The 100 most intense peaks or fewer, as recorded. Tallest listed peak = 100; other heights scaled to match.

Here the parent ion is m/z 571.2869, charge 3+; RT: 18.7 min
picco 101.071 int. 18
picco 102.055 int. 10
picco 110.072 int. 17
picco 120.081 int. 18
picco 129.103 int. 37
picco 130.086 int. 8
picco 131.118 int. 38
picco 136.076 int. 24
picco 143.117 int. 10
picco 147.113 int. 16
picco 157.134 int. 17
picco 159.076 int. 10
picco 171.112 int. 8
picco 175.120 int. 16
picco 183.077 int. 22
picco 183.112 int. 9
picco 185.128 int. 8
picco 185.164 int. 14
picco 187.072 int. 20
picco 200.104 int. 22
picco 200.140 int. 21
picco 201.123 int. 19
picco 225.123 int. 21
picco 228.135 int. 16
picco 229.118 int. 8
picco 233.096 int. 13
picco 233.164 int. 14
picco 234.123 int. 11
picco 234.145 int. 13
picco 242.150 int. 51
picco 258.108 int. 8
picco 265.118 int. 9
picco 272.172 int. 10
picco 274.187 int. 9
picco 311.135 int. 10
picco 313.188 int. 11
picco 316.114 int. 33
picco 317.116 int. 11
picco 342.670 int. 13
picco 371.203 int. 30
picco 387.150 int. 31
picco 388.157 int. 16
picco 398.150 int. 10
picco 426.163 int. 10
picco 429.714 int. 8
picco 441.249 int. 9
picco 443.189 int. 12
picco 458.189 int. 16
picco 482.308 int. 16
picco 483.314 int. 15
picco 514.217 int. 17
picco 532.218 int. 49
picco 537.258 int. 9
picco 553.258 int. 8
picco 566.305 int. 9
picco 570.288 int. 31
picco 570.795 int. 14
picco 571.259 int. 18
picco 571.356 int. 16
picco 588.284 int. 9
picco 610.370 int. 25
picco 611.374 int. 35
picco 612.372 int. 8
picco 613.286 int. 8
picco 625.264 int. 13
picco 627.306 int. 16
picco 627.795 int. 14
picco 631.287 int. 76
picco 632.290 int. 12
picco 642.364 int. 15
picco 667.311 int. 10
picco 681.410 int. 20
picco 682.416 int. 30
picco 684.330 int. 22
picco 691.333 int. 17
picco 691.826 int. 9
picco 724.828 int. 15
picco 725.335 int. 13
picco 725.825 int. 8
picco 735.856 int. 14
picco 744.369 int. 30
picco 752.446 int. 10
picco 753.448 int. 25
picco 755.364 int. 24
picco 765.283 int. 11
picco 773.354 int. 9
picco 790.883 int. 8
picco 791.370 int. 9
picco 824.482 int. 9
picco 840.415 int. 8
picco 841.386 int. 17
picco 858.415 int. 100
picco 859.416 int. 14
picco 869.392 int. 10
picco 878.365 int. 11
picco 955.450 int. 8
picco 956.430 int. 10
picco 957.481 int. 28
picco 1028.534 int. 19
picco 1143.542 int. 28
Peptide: unassigned
Precursor neutral mass: 1710.839 Da

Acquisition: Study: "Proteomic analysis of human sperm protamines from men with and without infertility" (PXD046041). The analysed material came from Homo sapiens. Hypotonic sperm lysis, reduction/alkylation, HCl acid extraction and TCA precipitation of protamines; SDS-PAGE protamine 1/2 bands digested with trypsin, chymotrypsin or elastase; nanoLC C18 30 min gradient, Orbitrap Fusion Lumos data-dependent MS/MS. The sample: material: sperm; extract: acid-extracted protamines, gel bands of protamine 1 and 2. Digestion enzyme: trypsin. Instrument used: Orbitrap Fusion Lumos.